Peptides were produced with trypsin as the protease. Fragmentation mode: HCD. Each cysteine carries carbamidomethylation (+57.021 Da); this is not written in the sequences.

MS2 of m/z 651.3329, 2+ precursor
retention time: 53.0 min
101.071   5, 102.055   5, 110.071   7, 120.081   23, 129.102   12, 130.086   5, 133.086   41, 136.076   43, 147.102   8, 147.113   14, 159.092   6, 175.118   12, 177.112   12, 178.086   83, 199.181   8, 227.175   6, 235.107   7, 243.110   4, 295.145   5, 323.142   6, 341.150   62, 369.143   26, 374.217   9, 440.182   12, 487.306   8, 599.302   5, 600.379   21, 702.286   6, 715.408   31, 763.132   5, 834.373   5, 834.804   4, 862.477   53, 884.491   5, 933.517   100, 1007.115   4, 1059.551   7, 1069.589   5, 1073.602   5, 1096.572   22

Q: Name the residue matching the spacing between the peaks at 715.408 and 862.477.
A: The spacing comes out at 147.069. That corresponds to phenylalanine (F), residue mass 147.068.

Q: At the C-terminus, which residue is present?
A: Residue: arginine (R).

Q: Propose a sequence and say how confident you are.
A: {"[+42.0106]-YYAFDLIAQR": "99%"}

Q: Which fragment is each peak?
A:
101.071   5 imm Q, 102.055   5 ?, 110.071   7 ?, 120.081   23 imm F, 129.102   12 ?, 130.086   5 ?, 133.086   41 ?, 136.076   43 imm Y, 147.102   8 ?, 147.113   14 ?, 159.092   6 ?, 175.118   12 y1, 177.112   12 ?, 178.086   83 a1, 199.181   8 int. LI-CO, 227.175   6 int. LI, 235.107   7 int. YA, 243.110   4 ?, 295.145   5 ?, 323.142   6 ?, 341.150   62 a2, 369.143   26 b2, 374.217   9 y3, 440.182   12 b3, 487.306   8 y4, 599.302   5 ?, 600.379   21 y5, 702.286   6 b5, 715.408   31 y6, 763.132   5 ?, 834.373   5 ?, 834.804   4 ?, 862.477   53 y7, 884.491   5 ?, 933.517   100 y8, 1007.115   4 ?, 1059.551   7 ?, 1069.589   5 ?, 1073.602   5 ?, 1096.572   22 y9